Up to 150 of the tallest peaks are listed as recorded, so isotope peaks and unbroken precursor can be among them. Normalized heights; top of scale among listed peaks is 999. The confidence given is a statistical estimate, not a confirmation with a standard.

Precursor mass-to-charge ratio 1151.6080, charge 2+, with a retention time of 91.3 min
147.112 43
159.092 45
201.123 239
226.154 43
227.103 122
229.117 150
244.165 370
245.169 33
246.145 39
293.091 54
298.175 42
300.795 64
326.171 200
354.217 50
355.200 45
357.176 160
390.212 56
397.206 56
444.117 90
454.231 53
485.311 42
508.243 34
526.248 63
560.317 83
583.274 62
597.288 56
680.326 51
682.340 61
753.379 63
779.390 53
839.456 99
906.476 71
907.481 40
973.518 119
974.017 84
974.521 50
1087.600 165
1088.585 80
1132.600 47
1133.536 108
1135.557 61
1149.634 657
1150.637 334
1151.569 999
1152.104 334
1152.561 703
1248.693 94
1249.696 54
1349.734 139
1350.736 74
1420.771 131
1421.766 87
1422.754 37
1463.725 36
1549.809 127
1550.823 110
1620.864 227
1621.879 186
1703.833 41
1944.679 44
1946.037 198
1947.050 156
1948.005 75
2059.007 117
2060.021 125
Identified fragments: 147.112 = y1 +K; 244.165 = y2 +P; 485.311 = y4 +LQ; 839.456 = y8; 1149.634 = y11 +PGR; 1248.693 = y12 +V; 1349.734 = y13 +T; 1420.771 = y14 +A; 1549.809 = y15 +E; 1620.864 = y16 +A; 1946.037 = y19 +PEV; 973.518 = y19 2+; 229.117 = b2 +DI; 357.176 = b3 +Q; 454.231 = b4 +P; 583.274 = b5 +E; 682.340 = b6 +V; 753.379 = b7 +A; 1463.725 = b14; 2059.007 = b20; 226.154 = y2-H2O; 355.200 = y3-NH3; 1132.600 = y11-NH3; 1135.557 = b11-H2O; 201.123 = a2; 227.103 = int(PE); 298.175 = int(TVP); 326.171 = int(PEV); 397.206 = int(PEVA); 526.248 = int(PEVAE); 597.288 = int(PEVAEA); 245.169 = y2 iso1; 974.017 = y19 2+ iso1; 974.521 = y19 2+ iso2; 1150.637 = y11 iso1; 1249.696 = y12 iso1; 1350.736 = y13 iso1; 1421.766 = y14 iso1; 1550.823 = y15 iso1; 1621.879 = y16 iso1; 1947.050 = y19 iso1; 2060.021 = b20 iso1
Top candidate: DIQPEVAEATVPGRPGAELQPK
ID confidence: confident, 99%
Chemical formula: C100H164N28O34
Mass error: +2.2 ppm
Bonds covered: 14 of 21
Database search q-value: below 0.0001
Organism: Rattus norvegicus
Neutral mass: 2301.201 Da
Residues the ladder does not order: D1-I2, P12-R14, P15-E18, L19-Q20

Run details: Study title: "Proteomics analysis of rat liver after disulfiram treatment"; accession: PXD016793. The sample material stems from Rattus norvegicus. Conditions of this sample: strain: Sprague-Dawley; material: liver; treatment: none (standard diet alone); dose: 0 mg/kg body weight; medium: standard diet; time: 12 weeks. Proteins were cut into peptides with trypsin. Instrument: Q Exactive (fragmentation by HCD).